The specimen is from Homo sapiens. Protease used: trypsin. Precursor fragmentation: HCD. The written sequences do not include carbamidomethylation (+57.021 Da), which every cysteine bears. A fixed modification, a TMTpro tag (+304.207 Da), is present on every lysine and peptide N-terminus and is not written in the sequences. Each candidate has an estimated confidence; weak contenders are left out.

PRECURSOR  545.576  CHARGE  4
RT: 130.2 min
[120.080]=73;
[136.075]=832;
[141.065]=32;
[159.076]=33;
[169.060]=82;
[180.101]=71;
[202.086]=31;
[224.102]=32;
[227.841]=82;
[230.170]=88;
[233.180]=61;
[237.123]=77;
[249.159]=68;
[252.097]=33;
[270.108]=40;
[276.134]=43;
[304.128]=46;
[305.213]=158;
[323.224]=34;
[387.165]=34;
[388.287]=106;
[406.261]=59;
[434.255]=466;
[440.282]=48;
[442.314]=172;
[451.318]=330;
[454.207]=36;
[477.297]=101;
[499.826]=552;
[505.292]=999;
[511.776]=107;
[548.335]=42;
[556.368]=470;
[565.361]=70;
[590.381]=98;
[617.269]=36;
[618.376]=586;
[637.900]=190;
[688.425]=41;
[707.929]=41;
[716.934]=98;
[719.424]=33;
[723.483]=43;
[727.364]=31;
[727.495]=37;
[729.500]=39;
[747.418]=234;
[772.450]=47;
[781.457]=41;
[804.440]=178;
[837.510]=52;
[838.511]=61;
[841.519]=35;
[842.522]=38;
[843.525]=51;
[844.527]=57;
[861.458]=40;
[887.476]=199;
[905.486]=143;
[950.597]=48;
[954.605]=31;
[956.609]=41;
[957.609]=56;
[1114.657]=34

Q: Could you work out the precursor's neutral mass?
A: Computed: 2178.275 Da. Method: (m/z − 1.00728) × 4.

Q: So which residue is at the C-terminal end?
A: Lysine [K].

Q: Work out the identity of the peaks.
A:
y1: 451.318
y2++: 442.314
y3++: 499.826
y4++: 556.368
y5++: 637.900
y6++: 688.425
y7++: 716.934
y8++: 781.457
b1: 434.255
b2: 505.292
b3: 618.376
b4: 747.418
b5: 804.440
b6: 905.486
y7-H2O++: 707.929
y8-H2O++: 772.450
b6-H2O: 887.476
a1: 406.261
a2: 477.297
a3: 590.381
a4: 719.424
int GT-H2O: 141.065
int GT: 159.076
int DK: 548.335
immonium Y: 136.075
intact tag: 305.213

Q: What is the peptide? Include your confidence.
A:
1. EAIEGTYIDKK (confidence 0.99)

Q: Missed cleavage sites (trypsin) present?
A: Uncut after K10; total 1.

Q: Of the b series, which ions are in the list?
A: b1, b2, b3, b4, b5 and b6.

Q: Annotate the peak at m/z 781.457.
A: Assignment for m/z 781.457: y8++, i.e. the last 8 residues (EGTYIDKK), charge 2+.